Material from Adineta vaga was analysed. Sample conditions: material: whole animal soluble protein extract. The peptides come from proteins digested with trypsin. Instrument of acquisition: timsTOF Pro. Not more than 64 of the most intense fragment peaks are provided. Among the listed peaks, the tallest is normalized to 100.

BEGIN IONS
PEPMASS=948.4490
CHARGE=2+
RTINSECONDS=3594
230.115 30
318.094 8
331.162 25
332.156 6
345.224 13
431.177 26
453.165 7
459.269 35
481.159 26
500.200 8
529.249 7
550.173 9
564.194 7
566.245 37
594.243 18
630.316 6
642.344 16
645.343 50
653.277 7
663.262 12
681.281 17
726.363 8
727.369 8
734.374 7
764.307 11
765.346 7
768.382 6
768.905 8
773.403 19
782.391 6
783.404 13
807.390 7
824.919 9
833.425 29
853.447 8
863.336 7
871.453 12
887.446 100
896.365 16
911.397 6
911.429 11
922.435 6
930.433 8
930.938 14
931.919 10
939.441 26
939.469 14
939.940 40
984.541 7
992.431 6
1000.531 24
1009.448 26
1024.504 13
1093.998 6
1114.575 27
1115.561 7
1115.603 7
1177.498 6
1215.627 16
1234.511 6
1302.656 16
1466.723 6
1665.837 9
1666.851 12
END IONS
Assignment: ISDDYSTNINQWNIGR
P(correct): 99%
Calculated monoisotopic mass: 1894.8810 Da | Error: +1.3 ppm | Share of listed intensity explained: 59% | Backbone bonds with an ion: 10 of 15
Ion assignments: 887.446 y(7), 645.343 y(5), 939.940 prec-NH3++, 566.245 a(5), 459.269 y(4), 1114.575 y(9), 431.177 b(4), 481.159 SDDY internal, 1009.448 b(9), 939.441 prec-H2O++, 1000.531 y(8), 773.403 y(6), 594.243 b(5), 681.281 b(6), 896.365 b(8), 1302.656 y(11), 1215.627 y(10), 345.224 y(3), 663.262 b(6)-H2O, 764.307 b(7)-H2O, 318.094 SDD internal, 653.277 a(6), 1234.511 b(11)-NH3, 992.431 b(9)-NH3